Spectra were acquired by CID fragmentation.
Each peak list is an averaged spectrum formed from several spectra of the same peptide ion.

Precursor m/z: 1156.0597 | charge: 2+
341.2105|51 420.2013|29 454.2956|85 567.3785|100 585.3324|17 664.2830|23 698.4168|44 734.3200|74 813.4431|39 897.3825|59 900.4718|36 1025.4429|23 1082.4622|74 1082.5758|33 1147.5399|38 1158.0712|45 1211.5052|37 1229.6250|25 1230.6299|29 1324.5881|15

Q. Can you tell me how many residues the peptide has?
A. Peptide length = 21 residues.

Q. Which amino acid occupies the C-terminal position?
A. That is lysine (K).

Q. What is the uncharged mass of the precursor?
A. Neutral mass: 2310.105 Da; formula: (m/z − 1.00728) × 2.

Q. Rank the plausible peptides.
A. NILLLMDSSLEGQYANEDASK
Estimated probability: 99%
Not ruled out: none in contention

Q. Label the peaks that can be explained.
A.
b(3) 341.21
y(4) 420.20
b(4) 454.30
b(5) 567.38
b(6) 698.42
y(7) 734.32
b(7) 813.44
y(8) 897.38
b(8) 900.47
y(9) 1025.44
y(10) 1082.46
b(10)-H2O 1082.58
precursor-NH3++ 1147.54
y(11) 1211.51
b(11) 1229.63
b(11) isotope 1230.63
y(12) 1324.59

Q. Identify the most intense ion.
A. The peak at m/z 567.3785 belongs to b(5), i.e. the first 5 residues (NILLL), charge 1+.

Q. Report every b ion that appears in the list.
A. b3, b4, b5, b6, b7, b8 and b11.